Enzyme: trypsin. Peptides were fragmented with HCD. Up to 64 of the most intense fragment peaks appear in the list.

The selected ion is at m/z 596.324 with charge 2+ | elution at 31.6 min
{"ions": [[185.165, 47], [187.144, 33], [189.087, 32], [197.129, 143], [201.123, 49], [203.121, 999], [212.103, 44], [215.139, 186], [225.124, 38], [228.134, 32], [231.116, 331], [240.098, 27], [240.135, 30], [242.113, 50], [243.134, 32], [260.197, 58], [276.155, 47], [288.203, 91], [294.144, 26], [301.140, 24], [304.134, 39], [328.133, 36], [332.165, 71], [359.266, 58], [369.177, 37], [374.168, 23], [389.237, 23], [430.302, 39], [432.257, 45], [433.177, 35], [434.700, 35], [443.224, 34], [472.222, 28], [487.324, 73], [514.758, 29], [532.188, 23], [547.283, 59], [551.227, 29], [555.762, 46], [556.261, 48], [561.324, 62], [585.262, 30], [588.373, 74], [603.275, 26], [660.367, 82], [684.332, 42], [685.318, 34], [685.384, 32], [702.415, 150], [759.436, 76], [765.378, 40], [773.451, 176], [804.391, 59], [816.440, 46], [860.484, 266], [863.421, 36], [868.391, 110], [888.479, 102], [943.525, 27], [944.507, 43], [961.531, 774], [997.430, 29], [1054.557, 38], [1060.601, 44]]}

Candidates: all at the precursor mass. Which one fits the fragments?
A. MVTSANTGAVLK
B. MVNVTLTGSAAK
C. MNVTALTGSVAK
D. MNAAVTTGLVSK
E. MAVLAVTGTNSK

A
The b and y ion matches total 12 for A, 4 for B, 1 for C, 1 for D and 1 for E.

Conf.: very strong, 99%
What each peak is: internal TS 189.087; internal VT 201.123; a2 203.121; internal GAV 228.134; b2 231.116; y2 260.197; b3 332.165; y3 359.266; internal TSAN 374.168; y4 430.302; b5-H2O 472.222; y5 487.324; y6 588.373; y7-NH3 685.384; y7 702.415; y8 773.451; y9 860.484; y10-H2O 943.525; y10-NH3 944.507; y10 961.531; y11 1060.601